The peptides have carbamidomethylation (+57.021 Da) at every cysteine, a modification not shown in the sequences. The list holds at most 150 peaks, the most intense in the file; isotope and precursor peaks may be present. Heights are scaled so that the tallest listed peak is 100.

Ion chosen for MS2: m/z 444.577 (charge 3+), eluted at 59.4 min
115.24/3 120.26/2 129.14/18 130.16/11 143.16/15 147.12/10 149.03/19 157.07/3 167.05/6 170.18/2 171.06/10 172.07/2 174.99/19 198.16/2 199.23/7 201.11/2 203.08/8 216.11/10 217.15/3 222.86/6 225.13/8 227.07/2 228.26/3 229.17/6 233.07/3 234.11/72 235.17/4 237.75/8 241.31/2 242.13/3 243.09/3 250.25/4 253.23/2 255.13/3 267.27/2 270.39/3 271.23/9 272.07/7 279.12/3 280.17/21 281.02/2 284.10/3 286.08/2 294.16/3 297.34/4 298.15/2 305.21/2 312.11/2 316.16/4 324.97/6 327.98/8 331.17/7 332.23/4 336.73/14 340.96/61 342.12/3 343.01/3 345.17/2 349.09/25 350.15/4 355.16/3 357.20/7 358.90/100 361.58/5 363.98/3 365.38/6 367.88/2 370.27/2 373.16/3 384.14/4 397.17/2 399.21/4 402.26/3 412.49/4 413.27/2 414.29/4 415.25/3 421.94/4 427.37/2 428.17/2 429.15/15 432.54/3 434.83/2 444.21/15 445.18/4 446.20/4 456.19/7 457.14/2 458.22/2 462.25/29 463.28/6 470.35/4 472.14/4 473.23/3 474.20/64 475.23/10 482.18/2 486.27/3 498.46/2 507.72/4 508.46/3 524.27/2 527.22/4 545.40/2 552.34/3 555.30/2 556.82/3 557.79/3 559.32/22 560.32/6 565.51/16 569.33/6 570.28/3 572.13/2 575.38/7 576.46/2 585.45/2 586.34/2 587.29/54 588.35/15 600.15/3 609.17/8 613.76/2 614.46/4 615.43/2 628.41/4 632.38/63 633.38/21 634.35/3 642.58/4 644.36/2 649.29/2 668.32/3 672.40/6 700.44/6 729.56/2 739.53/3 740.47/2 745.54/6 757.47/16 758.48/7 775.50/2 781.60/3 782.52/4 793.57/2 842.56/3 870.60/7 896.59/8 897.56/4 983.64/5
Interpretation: DSDRIIGLLDSK, 99%
Molecular formula: C56H98N16O21
Calculated monoisotopic mass: 1330.7092 Da
Protein match: Septum site-determining protein MinD (minD, A0A1S1P9K6)
Species: Methylorubrum extorquens
Measured neutral mass: 1330.709 Da
Labelled peaks:
- 147.12: y1+
- 234.11: y2+
- 349.09: y3+
- 462.25: y4+
- 575.38: y5+
- 632.38: y6+
- 745.54: y7+
- 565.51: y10++
- 203.08: b2+
- 474.20: b4+
- 587.29: b5+
- 700.44: b6+
- 757.47: b7+
- 983.64: b9+
- 129.14: y1-H2O+
- 216.11: y2-H2O+
- 559.32: a5+
- 174.99: a2+ or y3++
- 350.15: y3+ iso1
- 463.28: y4+ iso1
- 475.23: b4+ iso1
- 576.46: y5+ iso1
- 588.35: b5+ iso1
- 633.38: y6+ iso1
- 758.48: b7+ iso1

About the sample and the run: Source species: Methylorubrum extorquens PA1. Sample details: strain: PA1; material: bacterial cells. Digested with trypsin. The peptide ions were fragmented by HCD; the mass spectrometer was Orbitrap Fusion. Fragments were measured at unit resolution, so match them within 0.5 m/z.